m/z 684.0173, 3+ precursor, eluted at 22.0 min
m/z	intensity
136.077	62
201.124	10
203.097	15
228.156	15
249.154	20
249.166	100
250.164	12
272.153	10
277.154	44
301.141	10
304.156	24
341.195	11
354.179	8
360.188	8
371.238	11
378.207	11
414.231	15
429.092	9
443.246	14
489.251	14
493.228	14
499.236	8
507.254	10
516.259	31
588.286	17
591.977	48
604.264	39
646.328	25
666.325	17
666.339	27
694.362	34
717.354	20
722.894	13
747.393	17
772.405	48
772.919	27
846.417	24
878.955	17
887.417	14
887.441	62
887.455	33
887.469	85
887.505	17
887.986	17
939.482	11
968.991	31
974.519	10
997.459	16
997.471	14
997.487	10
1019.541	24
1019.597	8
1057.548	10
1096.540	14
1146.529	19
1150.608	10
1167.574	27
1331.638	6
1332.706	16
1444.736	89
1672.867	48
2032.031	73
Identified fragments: [(304.156, "y2 +ER"), (604.264, "y5 +GNE"), (717.354, "y6 +L"), (516.259, "y9++ +GKE"), (1146.529, "y10 +D"), (1331.638, "y12 +GK"), (666.325, "y12++"), (1444.736, "y13 +I"), (772.405, "y14++ +V"), (1672.867, "y15 +E"), (887.455, "y16++ +T"), (968.991, "y17++ +Y"), (646.328, "y17+++"), (277.154, "b2 +LY"), (378.207, "b3 +T"), (507.254, "b4 +E"), (1019.541, "b9"), (878.955, "y16-NH3++"), (360.188, "b3-H2O"), (414.231, "int(IGKD)"), (443.246, "int(TEVI)"), (493.228, "int(YTEV)"), (136.077, "imm. Y")]
Assignment: LYTEVIGKDGKELGNEER, 0.99
Modified residues: none
Precursor error: -3.8 ppm
Intensity explained: 43%
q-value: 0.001
Measured neutral mass: 2049.030 Da

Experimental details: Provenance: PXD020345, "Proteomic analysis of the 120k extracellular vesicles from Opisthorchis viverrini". Sample: Opisthorchis viverrini. The proteins were cleaved with trypsin. Mass spectrometer used: TripleTOF 6600.